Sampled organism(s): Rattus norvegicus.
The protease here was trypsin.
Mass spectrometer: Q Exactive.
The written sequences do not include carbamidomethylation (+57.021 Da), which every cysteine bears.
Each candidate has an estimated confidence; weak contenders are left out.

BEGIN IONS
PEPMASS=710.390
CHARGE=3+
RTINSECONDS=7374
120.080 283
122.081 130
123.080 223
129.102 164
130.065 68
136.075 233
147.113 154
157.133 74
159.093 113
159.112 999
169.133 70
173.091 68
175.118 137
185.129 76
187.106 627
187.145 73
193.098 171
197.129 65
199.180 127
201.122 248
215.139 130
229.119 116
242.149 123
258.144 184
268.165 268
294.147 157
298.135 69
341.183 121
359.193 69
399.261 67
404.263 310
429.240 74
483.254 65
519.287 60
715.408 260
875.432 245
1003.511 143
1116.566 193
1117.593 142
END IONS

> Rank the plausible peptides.
SVATLILDSLLQCPVDTRK
Assignment confidence: 99%

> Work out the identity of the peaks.
y1 147.113
y3 404.263
y4 519.287
y6 715.408
y7 875.432
y8 1003.511
y9 1116.566
b2 187.106
b3 258.144
b4 359.193
y1-H2O 129.102
b4-H2O 341.183
a2 159.112
internal-PV-CO 169.133
internal-AT 173.091
internal-TL-CO 187.145
internal-PV 197.129
internal-SL 201.122
internal-TL 215.139
internal-LD 229.119
internal-LQ 242.149
internal-ATLI 399.261